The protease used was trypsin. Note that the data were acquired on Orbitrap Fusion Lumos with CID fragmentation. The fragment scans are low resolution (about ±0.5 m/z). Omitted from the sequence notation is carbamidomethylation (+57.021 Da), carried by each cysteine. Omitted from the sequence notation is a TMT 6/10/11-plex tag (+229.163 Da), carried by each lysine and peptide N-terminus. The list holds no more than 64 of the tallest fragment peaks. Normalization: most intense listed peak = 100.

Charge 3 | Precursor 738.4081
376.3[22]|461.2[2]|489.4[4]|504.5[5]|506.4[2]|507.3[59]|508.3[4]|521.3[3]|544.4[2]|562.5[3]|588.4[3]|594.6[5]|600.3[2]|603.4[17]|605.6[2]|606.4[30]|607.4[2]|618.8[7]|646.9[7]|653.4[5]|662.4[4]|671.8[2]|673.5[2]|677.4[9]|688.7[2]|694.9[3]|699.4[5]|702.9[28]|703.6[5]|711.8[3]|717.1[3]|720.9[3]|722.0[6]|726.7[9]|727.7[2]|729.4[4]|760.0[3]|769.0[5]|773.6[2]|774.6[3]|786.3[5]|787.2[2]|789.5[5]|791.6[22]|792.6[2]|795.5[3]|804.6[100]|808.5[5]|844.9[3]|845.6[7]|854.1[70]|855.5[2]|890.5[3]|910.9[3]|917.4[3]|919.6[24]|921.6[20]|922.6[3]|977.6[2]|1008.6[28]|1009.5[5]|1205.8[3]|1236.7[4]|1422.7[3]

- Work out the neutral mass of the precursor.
  The expression (m/z − 1.00728) × 3 evaluates to 2212.202 Da.

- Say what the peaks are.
  376.3 (y1); 507.3 (y2); 508.3 (y2 iso1); 521.3 (b2); 544.4 (b8-H2O 2+); 588.4 (y3-H2O); 603.4 (y9 2+); 606.4 (y3); 607.4 (y3 iso1); 646.9 (y10 2+); 653.4 (b10-H2O 2+); 662.4 (b10 2+); 677.4 (y4); 702.9 (b11-H2O 2+); 769.0 (b12 2+); 791.6 (y5); 792.6 (y5 iso1); 804.6 (b13 2+); 808.5 (b5); 854.1 (b14 2+); 890.5 (y6); 919.6 (b15 2+ or y15-H2O 2+); 921.6 (b6); 922.6 (b6 iso1); 977.6 (y7); 1008.6 (b7); 1009.5 (b7 iso1); 1205.8 (y9); 1236.7 (b9); 1422.7 (b11)

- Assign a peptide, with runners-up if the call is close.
  QYSSLLSPMSVNAVMK
Certainty: 99%

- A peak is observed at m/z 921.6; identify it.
  m/z 921.6 is labelled b6, which refers to the first 6 residues (QYSSLL), charge 1+.